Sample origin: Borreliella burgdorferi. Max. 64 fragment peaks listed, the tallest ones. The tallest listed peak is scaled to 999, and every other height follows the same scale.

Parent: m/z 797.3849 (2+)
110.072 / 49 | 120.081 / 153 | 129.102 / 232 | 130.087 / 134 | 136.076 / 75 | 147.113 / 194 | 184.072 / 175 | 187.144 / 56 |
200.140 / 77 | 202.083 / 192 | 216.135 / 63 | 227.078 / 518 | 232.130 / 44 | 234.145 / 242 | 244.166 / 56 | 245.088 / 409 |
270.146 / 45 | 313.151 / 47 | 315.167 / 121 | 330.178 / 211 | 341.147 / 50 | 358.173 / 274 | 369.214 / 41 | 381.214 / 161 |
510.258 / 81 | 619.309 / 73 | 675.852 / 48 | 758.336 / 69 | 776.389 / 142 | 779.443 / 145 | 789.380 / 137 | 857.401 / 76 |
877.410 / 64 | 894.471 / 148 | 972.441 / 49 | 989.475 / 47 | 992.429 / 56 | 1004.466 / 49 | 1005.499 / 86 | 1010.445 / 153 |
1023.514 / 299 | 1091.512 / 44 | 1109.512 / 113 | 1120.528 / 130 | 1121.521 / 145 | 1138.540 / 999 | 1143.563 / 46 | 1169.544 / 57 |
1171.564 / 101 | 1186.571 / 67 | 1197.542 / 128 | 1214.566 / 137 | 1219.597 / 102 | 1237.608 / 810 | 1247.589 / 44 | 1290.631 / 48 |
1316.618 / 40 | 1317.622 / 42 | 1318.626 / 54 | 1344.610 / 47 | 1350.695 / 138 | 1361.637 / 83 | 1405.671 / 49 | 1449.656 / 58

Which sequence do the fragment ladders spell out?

The precursor ion at m/z 797.3849 carries charge 2+, so its neutral mass is 1592.755 Da.

Starting from water plus a proton (19.018), the y series reads from the C-terminus:
y1 147.113: +128.095 = K
y2 234.145: +87.032 = S
y3 381.214: +147.069 = F
y4 510.258: +129.044 = E
y6 779.443: +269.185 = perhaps L/I + R (order unknown)
y7 894.471: +115.028 = D
y8 1023.514: +129.043 = E
y9 1138.540: +115.026 = D
y10 1237.608: +99.068 = V
y11 1350.695: +113.087 = L/I
From the end of the y ladder to the whole peptide (MH+): 243.07 = perhaps D + Q, or E + N (order unknown)

Combined: {243.07}LVDED{269.185}EFSK. These steps give only the mass of each gap. I and L are not distinguished.

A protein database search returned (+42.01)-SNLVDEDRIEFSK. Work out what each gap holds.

243.07 = (+42.01)-SN (calculated 243.086)
269.185 = RI (calculated 269.185)
Peptide mass: 1592.768 Da (calculated).

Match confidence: 90%
Peaks accounted for: 147.11 -> y1; 234.15 -> y2; 381.21 -> y3; 510.26 -> y4; 779.44 -> y6; 894.47 -> y7; 1023.51 -> y8; 1138.54 -> y9; 1237.61 -> y10; 619.31 -> y10(2+); 1350.70 -> y11; 675.85 -> y11(2+); 129.10 -> y1-H2O; 130.09 -> y1-NH3; 216.14 -> y2-H2O; 1005.50 -> y8-H2O; 1120.53 -> y9-H2O; 1121.52 -> y9-NH3; 1219.60 -> y10-H2O; 120.08 -> Imm-F